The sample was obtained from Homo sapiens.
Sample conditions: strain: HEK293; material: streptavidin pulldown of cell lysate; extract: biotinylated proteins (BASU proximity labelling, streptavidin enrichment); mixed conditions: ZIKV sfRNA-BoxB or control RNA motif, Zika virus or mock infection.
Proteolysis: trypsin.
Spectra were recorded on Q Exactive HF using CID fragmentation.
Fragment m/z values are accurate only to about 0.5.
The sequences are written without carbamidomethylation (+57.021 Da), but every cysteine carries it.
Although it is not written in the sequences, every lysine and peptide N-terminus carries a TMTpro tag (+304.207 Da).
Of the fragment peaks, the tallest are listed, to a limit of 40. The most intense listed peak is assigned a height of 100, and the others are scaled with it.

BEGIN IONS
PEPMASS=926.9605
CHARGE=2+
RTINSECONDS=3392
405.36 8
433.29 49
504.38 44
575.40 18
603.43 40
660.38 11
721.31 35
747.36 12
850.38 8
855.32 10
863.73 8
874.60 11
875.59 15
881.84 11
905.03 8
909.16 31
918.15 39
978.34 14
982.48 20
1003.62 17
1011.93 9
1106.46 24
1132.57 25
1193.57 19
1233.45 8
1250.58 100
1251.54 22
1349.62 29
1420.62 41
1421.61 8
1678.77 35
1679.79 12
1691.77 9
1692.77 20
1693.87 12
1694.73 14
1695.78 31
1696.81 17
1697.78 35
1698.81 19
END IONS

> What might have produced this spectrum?
QAVGSGAQETCGLDR, 0.99

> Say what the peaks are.
ion	m/z
y6	721.31
y7	850.38
y8	978.34
y10	1106.46
y11	1193.57
y12	1250.58
y13	1349.62
y14	1420.62
b1	433.29
b2	504.38
b3	603.43
b4	660.38
b5	747.36
b7	875.59
b8	1003.62
b9	1132.57
b14	1678.77
y12-NH3	1233.45
a1	405.36
a3	575.40
precursor-H2O(2+)	918.15
y12 iso1	1251.54
y14 iso1	1421.61
b14 iso1	1679.79

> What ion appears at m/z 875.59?
For m/z 875.59, the assignment is b7: the first 7 residues (QAVGSGA), charge 1+.

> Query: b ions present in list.
b1, b2, b3, b4, b5, b7, b8, b9 and b14.

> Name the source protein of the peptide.
Transport and Golgi organization protein 6 homolog (TANGO6, Q9C0B7), residues 5 to 19.